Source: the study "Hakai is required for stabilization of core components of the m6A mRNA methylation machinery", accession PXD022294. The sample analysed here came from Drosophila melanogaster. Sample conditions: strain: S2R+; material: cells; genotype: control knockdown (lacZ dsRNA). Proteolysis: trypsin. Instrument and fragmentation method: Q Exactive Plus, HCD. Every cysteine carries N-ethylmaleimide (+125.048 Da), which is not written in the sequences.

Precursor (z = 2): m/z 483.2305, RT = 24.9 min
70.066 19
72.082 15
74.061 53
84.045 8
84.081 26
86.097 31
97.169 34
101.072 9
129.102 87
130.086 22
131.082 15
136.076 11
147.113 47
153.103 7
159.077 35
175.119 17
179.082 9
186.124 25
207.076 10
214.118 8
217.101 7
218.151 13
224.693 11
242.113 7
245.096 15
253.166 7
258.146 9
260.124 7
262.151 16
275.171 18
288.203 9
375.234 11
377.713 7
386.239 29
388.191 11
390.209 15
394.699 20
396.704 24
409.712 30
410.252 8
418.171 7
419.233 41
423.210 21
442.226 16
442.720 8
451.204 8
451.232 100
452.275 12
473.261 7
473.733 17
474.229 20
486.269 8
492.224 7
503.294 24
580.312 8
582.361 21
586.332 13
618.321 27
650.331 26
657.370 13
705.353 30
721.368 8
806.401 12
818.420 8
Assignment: M(+15.99)PAM(+15.99)QISR
Probability correct: 99%
Competing matches: -
Mods: oxidation on M1 and oxidation on M4; Monoisotopic mass: 964.4470 Da; Precursor error: -0.6 ppm; Intensity explained: 32%; Bonds covered: 7 of 7; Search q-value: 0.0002; Organism: Drosophila melanogaster; Order not fixed by the main ion series: none
Assigned peaks:
immonium P: 70.066
immonium Q-NH3: 84.045
immonium L/I: 86.097
immonium Q: 101.072
y1: 175.119
a2: 217.101
b2: 245.096
y2: 262.151
y3: 375.234
y7-CH4SO²⁺: 377.713
y7²⁺: 409.712
prec-CH4SO²⁺: 451.232
prec-H2O²⁺: 474.229
y4-NH3: 486.269
y4: 503.294
y5-CH4SO: 586.332
y5: 650.331
y6-CH4SO: 657.370
y6: 721.368
y7: 818.420